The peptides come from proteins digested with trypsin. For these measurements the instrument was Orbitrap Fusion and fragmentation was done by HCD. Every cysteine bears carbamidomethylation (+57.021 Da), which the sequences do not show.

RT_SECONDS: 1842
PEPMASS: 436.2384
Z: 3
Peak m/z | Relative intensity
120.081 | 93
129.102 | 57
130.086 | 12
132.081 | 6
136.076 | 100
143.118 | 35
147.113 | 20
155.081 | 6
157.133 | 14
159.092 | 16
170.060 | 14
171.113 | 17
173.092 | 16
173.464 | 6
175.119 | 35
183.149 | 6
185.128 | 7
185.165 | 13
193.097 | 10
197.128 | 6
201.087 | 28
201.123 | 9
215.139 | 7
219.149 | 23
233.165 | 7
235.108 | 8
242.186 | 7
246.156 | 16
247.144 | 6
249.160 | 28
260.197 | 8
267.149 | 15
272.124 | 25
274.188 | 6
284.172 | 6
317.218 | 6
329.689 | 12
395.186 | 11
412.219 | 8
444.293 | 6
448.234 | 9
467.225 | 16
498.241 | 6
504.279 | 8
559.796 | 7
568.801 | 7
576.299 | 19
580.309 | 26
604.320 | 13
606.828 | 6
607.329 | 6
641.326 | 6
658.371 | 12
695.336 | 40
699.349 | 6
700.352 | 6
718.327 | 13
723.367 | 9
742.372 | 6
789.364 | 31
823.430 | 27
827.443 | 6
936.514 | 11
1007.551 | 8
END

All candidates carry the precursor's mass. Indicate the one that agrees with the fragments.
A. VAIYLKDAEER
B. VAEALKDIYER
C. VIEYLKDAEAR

B, namely VAEALKDIYER.

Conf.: near certain, 99%
Peak annotations: 175.119 y1, 467.225 y3, 580.309 y4, 695.336 y5, 823.430 y6, 412.219 y6++, 936.514 y7, 1007.551 y8, 504.279 y8++, 568.801 y9++, 604.320 y10++, 171.113 b2, 559.796 y9-H2O++, 143.118 a2, 272.124 AEA internal, 136.076 imm. Y